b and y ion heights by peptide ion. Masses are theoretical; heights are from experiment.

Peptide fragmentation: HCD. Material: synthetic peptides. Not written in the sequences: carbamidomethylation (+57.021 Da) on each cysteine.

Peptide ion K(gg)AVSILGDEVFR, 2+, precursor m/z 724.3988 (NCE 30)
    175.119,7 (y1)
    314.182,29 (b2)
    322.187,2 (y2)
    413.251,60 (b3)
    421.256,4 (y3)
    500.283,9 (b4)
    550.298,13 (y4)
    613.367,15 (b5)
    665.325,6 (y5)
    722.347,41 (y6)
    726.451,10 (b6)
    835.431,60 (y7)
    948.515,25 (y8)
    1035.547,100 (y9)
    1134.615,79 (y10)
    1205.652,21 (y11)

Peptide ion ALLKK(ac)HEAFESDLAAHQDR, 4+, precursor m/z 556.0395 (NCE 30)
    175.119,16 (y1)
    185.128,38 (b2)
    278.135,29 (y4(2+))
    290.146,5 (y2)
    313.654,29 (y5(2+))
    349.172,21 (y6(2+))
    367.240,29 (b6(2+))
    405.714,40 (y7(2+))
    418.204,37 (y3)
    431.761,38 (b7(2+))
    463.228,5 (y8(2+))
    467.279,29 (b8(2+))
    506.744,35 (y9(2+))
    540.814,5 (b9(2+))
    555.263,53 (y4)
    571.265,21 (y10(2+))
    599.283,23 (y15(3+))
    605.335,14 (b10(2+))
    641.982,27 (y16(3+))
    644.799,40 (y11(2+))
    679.676,100 (y17(3+))
    680.318,66 (y12(2+))
    683.013,11 (b18(3+))
    697.338,51 (y6)
    706.364,81 (b12(2+))
    717.371,6 (y18(3+))
    733.472,9 (b6)
    744.839,15 (y13(2+))
    762.906,12 (b13(2+))
    798.425,15 (b14(2+))
    810.422,6 (y7)
    898.422,11 (y15(2+))
    925.449,4 (y8)
    1012.481,15 (y9)

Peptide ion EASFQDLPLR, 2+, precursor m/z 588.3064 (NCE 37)
    175.119,30 (y1)
    201.087,17 (b2)
    288.119,6 (b3)
    288.203,5 (y2)
    385.256,78 (y3)
    498.340,100 (y4)
    613.367,59 (y5)
    741.425,49 (y6)
    888.494,17 (y7)
    975.526,25 (y8)
    1046.563,2 (y9)

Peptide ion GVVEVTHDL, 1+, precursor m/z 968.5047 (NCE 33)
    157.097,10 (b2)
    256.166,41 (b3)
    384.188,100 (y3)
    385.208,55 (b4)
    484.277,9 (b5)
    485.235,61 (y4)
    584.304,16 (y5)
    585.324,16 (b6)
    713.346,17 (y6)
    722.383,10 (b7)
    812.415,8 (y7)
    837.410,35 (b8)

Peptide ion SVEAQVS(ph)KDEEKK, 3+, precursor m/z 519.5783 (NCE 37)
    147.113,84 (y1)
    187.108,100 (b2)
    275.208,66 (y2)
    316.150,12 (b3)
    387.187,7 (b4)
    404.250,20 (y3)
    533.293,27 (y4)
    621.292,10 (y10(2+))
    648.320,32 (y5)
    685.814,7 (y11(2+))
    776.415,14 (y6)
    943.413,9 (y7)

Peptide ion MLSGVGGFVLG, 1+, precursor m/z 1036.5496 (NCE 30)
    189.123,11 (y2)
    245.132,29 (b2)
    389.185,34 (b4)
    488.254,56 (b5)
    602.297,45 (b7)
    749.365,100 (b8)
    848.433,60 (b9)
    961.518,17 (b10)

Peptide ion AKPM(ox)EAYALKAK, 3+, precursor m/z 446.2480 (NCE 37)
    147.113,41 (y1)
    200.139,60 (b2)
    218.150,100 (y2)
    222.617,1 (b4(2+))
    230.168,7 (y4(2+))
    265.687,6 (y5(2+))
    287.139,7 (b5(2+))
    297.192,2 (b3)
    322.657,1 (b6(2+))
    346.245,90 (y3)
    444.228,7 (b4)
    459.329,75 (y4)
    496.250,5 (b9(2+))
    520.776,5 (y9(2+))
    530.366,96 (y5)
    560.297,2 (b10(2+))
    569.302,17 (y10(2+))
    573.270,35 (b5)
    633.350,2 (y11(2+))
    644.307,16 (b6)
    693.429,46 (y6)
    764.466,20 (y7)
    807.371,5 (b7)
    878.408,3 (b8)
    893.509,25 (y8)
    1040.544,9 (y9)

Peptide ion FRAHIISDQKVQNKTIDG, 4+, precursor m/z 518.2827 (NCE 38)
    191.066,10 (y2)
    256.640,15 (b4(2+))
    304.177,3 (b2)
    313.182,14 (b5(2+))
    314.171,1 (b8(3+))
    369.724,5 (b6(2+))
    375.214,4 (b3)
    413.240,4 (b7(2+))
    470.754,10 (b8(2+))
    512.273,100 (b4)
    513.279,28 (b13(3+))
    533.293,3 (y5)
    534.783,3 (b9(2+))
    589.660,2 (b15(3+))
    598.830,1 (b10(2+))
    625.357,27 (b5)
    627.355,2 (b16(3+))
    647.336,3 (y6)
    648.365,4 (b11(2+))
    666.841,2 (y12(2+))
    712.394,2 (b12(2+))
    723.383,4 (y13(2+))
    738.441,5 (b6)
    775.394,3 (y7)
    848.455,1 (y15(2+))
    874.463,3 (y8)
    940.500,8 (b8)
    1068.558,2 (b9)

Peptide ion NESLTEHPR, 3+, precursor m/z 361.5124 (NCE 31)
    136.589,2 (y2(2+))
    175.119,27 (y1)
    205.119,24 (y3(2+))
    244.093,4 (b2)
    269.640,6 (y4(2+))
    272.172,100 (y2)
    320.164,50 (y5(2+))
    376.706,16 (y6(2+))
    409.231,52 (y3)
    420.222,7 (y7(2+))
    538.273,35 (y4)
    639.321,74 (y5)
    752.405,6 (y6)

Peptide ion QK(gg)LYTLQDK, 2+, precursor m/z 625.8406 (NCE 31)
    147.113,26 (y1)
    262.140,52 (y2)
    371.204,10 (b2)
    390.198,31 (y3)
    484.288,12 (b3)
    503.282,35 (y4)
    604.330,79 (y5)
    767.393,93 (y6)
    880.477,100 (y7)

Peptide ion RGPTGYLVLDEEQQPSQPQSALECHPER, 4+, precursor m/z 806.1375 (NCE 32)
    175.119,9 (y1)
    314.148,2 (y7(3+))
    316.661,2 (b6(2+))
    373.203,8 (b7(2+))
    401.214,27 (y3)
    422.737,10 (b8(2+))
    441.875,2 (y11(3+))
    469.252,4 (b5)
    470.719,2 (y7(2+))
    479.279,2 (b9(2+))
    536.793,5 (b10(2+))
    538.273,11 (y4)
    545.923,11 (y14(3+))
    549.753,4 (y9(2+))
    601.314,4 (b11(2+))
    613.783,2 (y10(2+))
    632.315,21 (b6)
    662.309,51 (y11(2+))
    665.836,3 (b12(2+))
    698.304,12 (y5)
    717.324,5 (y18(3+))
    726.338,3 (y12(2+))
    729.865,2 (b13(2+))
    745.399,47 (b7)
    769.854,6 (y13(2+))
    793.894,5 (b14(2+))
    818.381,100 (y14(2+))
    827.346,13 (y6)
    844.468,57 (b8)
    882.410,5 (y15(2+))
    940.431,10 (y7)
    946.439,4 (y16(2+))
    957.552,29 (b9)
    1010.961,3 (y17(2+))
    1011.468,11 (y8)
    1072.579,26 (b10)
    1075.482,3 (y18(2+))
    1098.500,16 (y9)
    1132.995,4 (y19(2+))
    1189.537,2 (y20(2+))
    1201.621,15 (b11)
    1226.558,4 (y10)
    1323.611,44 (y11)
    1330.664,14 (b12)
    1451.670,2 (y12)
    1458.722,7 (b13)
    1586.781,4 (b14)
    1635.754,6 (y14)

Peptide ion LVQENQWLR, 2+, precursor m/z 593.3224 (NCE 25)
    175.119,17 (y1)
    213.160,39 (b2)
    288.203,15 (y2)
    341.218,17 (b3)
    358.696,1 (y5(2+))
    470.261,3 (b4)
    474.282,18 (y3)
    487.246,75 (y7(2+))
    536.780,14 (y8(2+))
    584.304,6 (b5)
    602.341,9 (y4)
    712.362,3 (b6)
    716.384,23 (y5)
    845.426,48 (y6)
    898.442,3 (b7)
    973.485,100 (y7)
    1011.526,3 (b8)
    1072.553,5 (y8)

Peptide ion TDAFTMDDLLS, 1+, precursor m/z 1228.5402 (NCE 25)
    288.119,29 (b3)
    435.187,18 (b4)
    536.235,27 (b5)
    667.276,22 (b6)
    782.303,18 (b7)
    794.360,20 (y7)
    897.329,90 (b8)
    1010.414,100 (b9)
    1123.498,100 (b10)